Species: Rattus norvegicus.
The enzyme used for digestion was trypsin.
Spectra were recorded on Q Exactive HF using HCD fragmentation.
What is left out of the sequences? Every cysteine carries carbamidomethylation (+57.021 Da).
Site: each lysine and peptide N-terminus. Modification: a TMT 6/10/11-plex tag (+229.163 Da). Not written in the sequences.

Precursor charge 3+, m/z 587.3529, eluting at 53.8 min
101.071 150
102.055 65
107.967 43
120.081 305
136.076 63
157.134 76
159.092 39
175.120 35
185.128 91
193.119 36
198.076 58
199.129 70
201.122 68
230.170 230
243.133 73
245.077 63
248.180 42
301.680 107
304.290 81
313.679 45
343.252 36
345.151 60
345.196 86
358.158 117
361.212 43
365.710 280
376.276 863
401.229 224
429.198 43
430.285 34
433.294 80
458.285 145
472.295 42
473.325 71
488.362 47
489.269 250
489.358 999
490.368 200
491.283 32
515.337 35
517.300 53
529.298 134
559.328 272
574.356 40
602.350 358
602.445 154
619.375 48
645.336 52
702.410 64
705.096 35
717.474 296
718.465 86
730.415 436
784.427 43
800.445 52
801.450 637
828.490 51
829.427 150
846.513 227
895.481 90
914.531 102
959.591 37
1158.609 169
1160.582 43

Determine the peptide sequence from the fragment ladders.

The precursor has m/z 587.3529 and charge 3+, which gives a neutral mass of 1759.037 Da.

y ladder (C-terminus first), start = water + proton (19.018):
y1 376.276: +357.258 = K(+229.16)
y2 489.358: +113.082 = L/I
y3 602.445: +113.087 = L/I
y4 717.474: +115.029 = D
y5 846.513: +129.039 = E
y6 959.591: +113.078 = L/I
End of the y ladder to MH+: 800.45 = a gap, left open

Series: b; read from: N-terminus; start: a proton (1.007):
b1 361.212: +360.205 = M with the terminal +229.16
b? 489.269: +128.057 = a gap consistent with Q, or A + G
b? 602.350: +113.081 = L/I
b? 730.415: +128.065 = Q
b? 801.450: +71.035 = A
b? 914.531: +113.081 = L/I
b? 1158.609: +244.078 = a gap consistent with D + E, or M(+15.99) + P
What remains between the final b ion and the whole peptide (MH+, less water)? 583.42 = a gap, left open

That gives M[128.057 Da]LQALEDLLK; these steps do not settle the rest. Leu and Ile weigh the same, so both are written L.

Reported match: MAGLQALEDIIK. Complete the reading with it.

128.057 = AG (calculated 128.059)
The whole peptide comes to 1759.032 Da, against 1759.037 measured.

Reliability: high
Peak identities: 101.071 (imm. Q) | 102.055 (imm. E) | 157.134 (internal AL-CO) | 185.128 (internal AL) | 230.170 (cleaved tag) | 243.133 (internal LE) | 245.077 (internal ED) | 358.158 (internal LED) | 361.212 (b1+) | 376.276 (y1+) | 429.198 (internal ALED) | 489.269 (b3+) | 489.358 (y2+) | 574.356 (a4+) | 602.350 (b4+) | 602.445 (y3+) | 717.474 (y4+) | 730.415 (b5+) | 784.427 (b6-NH3+) | 801.450 (b6+) | 828.490 (y5-H2O+) | 846.513 (y5+) | 914.531 (b7+) | 959.591 (y6+) | 1158.609 (b9+)